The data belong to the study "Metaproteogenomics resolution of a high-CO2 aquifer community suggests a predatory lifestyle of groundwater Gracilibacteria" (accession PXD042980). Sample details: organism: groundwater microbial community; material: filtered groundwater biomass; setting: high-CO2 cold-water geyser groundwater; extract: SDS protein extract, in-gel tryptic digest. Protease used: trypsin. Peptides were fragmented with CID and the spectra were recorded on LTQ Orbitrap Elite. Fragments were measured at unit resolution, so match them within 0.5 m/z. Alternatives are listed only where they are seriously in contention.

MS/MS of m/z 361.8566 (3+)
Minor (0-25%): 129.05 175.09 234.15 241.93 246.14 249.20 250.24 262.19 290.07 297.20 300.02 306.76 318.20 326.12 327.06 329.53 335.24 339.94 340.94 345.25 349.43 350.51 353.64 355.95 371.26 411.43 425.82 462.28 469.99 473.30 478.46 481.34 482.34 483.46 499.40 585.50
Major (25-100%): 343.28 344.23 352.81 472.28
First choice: RADEIQHSK, secure, 98%
Matched intensity: 33%
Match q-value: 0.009
Residues whose order the peaks leave open: R1-D3, Q6-H7, S8-K9
Fragment annotation: 234.15 (y_2), 306.76 (y_5^2), 343.28 (b_3), 355.95 (p-H2O^3), 425.82 (b_7^2), 472.28 (b_4), 473.30 (b_4 13C), 482.34 (y_4-NH3), 483.46 (y_4-NH3 13C), 499.40 (y_4), 585.50 (b_5)